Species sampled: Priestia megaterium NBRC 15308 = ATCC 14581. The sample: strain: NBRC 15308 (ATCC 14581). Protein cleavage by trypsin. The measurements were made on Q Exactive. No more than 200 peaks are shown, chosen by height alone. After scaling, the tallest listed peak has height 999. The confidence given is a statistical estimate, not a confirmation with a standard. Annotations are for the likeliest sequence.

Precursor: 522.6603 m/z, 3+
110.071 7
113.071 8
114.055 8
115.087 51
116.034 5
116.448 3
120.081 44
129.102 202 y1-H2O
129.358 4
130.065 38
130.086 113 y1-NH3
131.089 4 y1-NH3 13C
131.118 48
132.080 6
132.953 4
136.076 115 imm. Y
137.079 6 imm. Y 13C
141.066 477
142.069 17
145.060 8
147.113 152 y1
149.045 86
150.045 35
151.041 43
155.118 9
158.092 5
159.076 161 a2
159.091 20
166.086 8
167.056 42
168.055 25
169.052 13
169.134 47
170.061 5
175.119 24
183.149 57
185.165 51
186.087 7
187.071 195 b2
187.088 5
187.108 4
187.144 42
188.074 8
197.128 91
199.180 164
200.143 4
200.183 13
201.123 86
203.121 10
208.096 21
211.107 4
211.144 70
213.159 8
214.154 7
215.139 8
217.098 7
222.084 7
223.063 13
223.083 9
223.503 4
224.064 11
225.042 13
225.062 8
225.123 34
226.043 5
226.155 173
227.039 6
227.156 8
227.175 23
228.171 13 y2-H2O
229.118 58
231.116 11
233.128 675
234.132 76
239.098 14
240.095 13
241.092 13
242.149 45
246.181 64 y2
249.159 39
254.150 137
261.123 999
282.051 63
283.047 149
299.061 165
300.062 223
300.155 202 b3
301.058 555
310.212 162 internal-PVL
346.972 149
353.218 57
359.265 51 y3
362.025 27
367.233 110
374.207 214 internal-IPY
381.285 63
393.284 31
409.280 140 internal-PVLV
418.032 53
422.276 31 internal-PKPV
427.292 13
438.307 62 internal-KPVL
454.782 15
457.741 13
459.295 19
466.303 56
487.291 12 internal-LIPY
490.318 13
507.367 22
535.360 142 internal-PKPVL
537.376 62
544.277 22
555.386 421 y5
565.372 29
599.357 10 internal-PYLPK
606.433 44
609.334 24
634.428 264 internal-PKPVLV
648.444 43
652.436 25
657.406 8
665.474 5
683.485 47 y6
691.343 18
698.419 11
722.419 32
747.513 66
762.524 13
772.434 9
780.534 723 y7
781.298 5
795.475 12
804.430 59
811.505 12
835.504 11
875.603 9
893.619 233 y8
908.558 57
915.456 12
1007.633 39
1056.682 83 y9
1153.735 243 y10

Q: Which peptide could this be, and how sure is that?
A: ADLIPYLPKPVLVK, secure

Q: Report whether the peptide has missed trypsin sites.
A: Count: 0.